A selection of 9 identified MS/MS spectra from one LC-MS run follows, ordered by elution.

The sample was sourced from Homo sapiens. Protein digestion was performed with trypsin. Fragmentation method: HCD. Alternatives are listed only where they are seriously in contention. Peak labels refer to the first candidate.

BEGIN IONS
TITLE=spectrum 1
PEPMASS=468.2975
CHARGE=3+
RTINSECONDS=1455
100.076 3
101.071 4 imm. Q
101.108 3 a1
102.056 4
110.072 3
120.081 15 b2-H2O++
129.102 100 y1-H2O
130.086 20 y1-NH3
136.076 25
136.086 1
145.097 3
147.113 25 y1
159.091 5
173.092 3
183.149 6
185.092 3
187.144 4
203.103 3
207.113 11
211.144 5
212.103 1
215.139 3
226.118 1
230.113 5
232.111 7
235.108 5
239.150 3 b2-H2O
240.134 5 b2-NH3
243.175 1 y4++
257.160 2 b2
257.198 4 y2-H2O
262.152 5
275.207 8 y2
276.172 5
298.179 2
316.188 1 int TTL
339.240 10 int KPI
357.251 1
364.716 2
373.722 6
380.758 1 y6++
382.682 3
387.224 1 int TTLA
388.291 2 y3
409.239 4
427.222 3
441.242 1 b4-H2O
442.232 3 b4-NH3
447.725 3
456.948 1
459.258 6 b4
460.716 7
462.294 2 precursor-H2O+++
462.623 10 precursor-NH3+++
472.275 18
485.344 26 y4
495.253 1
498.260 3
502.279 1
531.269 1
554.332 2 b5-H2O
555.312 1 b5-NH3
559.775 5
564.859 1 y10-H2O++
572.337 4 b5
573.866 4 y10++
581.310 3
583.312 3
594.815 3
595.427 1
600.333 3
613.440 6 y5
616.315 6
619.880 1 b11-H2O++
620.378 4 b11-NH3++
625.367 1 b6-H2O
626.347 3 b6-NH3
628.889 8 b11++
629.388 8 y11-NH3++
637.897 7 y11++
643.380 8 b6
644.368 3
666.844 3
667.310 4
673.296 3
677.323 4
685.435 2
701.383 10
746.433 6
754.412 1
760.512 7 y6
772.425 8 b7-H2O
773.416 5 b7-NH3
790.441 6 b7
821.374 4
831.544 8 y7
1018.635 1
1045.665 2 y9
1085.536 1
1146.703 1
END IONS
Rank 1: KQTTLAFKPIKK (99%)

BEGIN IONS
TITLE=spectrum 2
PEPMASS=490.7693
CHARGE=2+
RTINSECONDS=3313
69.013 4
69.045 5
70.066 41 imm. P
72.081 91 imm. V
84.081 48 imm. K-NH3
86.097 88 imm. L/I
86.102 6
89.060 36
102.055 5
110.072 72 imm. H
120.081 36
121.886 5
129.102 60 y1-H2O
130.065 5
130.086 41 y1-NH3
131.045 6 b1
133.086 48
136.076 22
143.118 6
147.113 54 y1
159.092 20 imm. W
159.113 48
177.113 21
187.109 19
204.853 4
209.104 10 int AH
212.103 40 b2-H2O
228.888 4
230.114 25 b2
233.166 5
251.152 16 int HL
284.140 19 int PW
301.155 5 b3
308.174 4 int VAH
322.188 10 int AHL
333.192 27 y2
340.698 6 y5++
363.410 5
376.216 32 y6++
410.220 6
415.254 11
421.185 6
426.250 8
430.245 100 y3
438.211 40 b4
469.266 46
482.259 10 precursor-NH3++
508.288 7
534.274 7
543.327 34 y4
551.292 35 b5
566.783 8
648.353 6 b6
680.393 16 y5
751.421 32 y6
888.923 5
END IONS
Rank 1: [+43.0058]-SVAHLPWK (99%)

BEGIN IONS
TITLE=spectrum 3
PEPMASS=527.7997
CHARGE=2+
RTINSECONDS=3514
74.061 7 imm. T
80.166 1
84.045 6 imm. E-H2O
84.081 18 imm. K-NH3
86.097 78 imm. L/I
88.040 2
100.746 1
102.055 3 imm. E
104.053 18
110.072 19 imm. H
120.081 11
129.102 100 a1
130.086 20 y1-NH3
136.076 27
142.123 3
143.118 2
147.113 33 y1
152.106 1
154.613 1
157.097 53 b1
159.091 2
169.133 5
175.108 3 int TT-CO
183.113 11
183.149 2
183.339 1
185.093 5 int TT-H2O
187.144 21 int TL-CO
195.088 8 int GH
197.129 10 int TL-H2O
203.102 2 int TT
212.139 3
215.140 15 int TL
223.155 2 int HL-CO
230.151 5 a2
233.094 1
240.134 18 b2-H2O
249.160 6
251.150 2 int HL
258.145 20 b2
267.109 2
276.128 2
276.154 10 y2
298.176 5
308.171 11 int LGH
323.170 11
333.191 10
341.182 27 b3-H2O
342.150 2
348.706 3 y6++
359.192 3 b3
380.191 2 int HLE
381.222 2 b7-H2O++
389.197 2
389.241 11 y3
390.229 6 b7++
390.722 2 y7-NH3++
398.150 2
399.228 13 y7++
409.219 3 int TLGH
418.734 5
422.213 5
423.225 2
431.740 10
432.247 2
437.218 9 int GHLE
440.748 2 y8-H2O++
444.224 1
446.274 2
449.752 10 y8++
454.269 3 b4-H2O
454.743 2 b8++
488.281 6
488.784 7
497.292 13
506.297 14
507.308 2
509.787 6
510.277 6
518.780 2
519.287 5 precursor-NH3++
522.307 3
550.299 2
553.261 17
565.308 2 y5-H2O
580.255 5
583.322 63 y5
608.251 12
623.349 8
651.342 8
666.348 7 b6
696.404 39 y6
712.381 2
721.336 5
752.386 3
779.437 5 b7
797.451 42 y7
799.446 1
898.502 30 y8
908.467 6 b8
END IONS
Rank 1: [+43.0058]-LTTLGHLEK (99%)

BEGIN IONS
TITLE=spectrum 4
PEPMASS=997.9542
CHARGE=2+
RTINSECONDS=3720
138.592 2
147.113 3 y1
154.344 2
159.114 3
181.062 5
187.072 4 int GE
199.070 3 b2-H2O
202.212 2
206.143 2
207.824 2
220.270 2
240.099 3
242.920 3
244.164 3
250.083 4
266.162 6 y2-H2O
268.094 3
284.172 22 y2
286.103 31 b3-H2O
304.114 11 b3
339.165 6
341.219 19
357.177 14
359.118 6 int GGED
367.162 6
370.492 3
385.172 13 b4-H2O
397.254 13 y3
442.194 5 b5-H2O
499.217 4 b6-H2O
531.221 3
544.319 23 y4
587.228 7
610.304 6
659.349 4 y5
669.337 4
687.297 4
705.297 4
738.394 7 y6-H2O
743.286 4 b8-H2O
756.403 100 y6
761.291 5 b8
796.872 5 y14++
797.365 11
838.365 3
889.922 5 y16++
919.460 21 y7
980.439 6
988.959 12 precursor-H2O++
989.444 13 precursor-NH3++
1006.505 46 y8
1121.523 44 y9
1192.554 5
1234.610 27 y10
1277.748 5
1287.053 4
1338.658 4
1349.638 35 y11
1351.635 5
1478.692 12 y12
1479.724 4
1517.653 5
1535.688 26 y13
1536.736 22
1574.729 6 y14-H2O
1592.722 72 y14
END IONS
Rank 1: ESSVGGEDLDSYPDFLHK (99%)

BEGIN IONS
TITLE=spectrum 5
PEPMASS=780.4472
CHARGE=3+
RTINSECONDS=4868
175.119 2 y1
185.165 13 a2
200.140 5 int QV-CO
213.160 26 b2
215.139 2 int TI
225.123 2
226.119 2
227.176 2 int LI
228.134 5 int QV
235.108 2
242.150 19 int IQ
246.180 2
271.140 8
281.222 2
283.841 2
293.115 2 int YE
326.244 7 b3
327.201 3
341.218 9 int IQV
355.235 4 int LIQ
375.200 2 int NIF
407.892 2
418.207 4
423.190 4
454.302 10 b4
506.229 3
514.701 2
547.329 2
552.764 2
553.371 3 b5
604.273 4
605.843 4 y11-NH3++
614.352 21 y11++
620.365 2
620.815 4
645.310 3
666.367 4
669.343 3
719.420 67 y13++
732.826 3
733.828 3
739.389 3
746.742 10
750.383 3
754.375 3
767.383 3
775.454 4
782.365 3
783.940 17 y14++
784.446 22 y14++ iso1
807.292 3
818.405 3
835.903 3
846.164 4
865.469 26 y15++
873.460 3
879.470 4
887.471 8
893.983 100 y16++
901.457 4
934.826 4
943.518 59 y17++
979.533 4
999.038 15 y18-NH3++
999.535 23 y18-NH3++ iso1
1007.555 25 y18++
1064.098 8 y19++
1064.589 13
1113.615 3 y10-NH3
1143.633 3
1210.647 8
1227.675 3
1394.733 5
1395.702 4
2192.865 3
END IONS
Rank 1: VLIQVGYEPLPPTIGRNIFGR (99%)

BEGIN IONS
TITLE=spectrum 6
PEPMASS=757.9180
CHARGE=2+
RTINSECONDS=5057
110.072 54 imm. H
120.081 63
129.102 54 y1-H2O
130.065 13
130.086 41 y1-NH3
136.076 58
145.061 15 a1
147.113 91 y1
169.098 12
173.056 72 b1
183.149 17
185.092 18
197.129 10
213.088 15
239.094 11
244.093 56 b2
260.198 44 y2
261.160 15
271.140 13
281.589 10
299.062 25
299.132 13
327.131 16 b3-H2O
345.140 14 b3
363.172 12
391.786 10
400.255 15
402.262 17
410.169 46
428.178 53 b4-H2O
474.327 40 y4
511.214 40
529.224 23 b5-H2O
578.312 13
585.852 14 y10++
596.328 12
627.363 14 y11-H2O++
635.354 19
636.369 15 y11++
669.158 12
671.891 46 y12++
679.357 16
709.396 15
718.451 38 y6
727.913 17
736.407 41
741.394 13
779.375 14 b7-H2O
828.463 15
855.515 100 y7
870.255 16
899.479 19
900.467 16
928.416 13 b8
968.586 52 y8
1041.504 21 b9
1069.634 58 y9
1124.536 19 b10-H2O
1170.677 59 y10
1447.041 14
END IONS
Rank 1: [+43.0058]-EATTTLHMLTLLK (99%)

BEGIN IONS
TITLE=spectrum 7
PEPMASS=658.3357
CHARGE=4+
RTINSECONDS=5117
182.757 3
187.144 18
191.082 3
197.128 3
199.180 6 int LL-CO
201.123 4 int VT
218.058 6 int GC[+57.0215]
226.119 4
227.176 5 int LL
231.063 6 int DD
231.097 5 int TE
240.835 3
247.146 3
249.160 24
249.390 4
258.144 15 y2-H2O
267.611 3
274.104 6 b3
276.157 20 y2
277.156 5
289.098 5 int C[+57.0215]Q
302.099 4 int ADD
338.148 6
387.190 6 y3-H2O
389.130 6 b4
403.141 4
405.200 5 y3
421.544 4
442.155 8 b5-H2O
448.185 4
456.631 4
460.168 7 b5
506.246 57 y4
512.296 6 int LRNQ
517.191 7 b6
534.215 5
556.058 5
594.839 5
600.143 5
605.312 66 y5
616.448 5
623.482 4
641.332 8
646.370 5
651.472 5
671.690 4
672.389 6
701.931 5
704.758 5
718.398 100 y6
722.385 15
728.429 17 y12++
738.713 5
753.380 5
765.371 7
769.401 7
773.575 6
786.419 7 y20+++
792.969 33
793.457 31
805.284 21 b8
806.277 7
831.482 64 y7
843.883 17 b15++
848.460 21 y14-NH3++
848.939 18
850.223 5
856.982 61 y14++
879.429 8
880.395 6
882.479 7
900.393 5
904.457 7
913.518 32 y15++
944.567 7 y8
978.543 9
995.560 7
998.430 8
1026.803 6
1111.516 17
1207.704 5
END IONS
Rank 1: SADDAGC[+57.0215]QLQELRNQLLLVTEEK (99%)

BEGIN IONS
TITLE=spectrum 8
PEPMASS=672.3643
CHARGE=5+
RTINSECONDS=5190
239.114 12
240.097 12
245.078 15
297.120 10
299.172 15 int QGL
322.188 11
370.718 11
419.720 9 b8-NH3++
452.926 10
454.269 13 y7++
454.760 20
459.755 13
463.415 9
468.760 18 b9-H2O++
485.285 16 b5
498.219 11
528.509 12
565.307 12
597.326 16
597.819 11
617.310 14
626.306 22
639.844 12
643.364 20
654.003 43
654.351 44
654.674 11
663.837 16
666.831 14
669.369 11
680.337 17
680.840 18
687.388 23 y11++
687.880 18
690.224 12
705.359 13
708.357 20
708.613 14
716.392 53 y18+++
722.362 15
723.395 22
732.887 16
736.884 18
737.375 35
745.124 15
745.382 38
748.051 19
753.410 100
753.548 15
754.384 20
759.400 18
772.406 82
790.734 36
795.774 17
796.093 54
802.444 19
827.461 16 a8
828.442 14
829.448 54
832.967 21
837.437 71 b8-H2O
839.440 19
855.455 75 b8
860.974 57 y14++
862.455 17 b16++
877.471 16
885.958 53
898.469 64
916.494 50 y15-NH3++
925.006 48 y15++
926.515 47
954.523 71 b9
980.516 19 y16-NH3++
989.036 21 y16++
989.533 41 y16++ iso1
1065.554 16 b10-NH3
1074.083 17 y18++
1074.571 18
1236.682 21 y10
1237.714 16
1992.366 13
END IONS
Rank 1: LGRASWPSVQQGLQQSFLHTLDSYRILQK at M+1 (90%)

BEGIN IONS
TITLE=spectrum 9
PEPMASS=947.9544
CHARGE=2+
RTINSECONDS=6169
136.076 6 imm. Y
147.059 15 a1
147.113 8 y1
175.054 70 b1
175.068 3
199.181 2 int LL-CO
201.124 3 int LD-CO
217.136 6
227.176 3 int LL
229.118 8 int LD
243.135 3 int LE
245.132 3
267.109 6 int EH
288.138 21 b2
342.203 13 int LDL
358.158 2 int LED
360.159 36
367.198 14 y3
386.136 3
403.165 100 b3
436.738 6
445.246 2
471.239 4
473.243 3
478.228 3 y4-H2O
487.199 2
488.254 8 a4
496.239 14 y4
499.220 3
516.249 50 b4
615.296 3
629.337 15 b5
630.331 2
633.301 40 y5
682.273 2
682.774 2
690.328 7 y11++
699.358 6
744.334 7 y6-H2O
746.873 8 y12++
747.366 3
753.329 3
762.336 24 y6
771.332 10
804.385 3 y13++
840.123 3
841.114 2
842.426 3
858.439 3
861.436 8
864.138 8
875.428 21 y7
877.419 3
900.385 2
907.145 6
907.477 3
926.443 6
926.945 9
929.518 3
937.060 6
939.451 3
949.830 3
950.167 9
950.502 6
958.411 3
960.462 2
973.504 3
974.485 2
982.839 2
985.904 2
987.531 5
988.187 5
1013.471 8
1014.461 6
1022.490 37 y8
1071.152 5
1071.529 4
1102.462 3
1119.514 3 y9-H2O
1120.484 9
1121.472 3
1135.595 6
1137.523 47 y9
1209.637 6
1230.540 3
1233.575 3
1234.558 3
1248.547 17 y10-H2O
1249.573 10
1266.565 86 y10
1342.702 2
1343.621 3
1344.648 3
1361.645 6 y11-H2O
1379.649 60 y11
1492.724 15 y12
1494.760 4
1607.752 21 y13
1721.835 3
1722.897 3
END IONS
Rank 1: [+43.0058]-MLDLLEDFLEHEGYK (99%)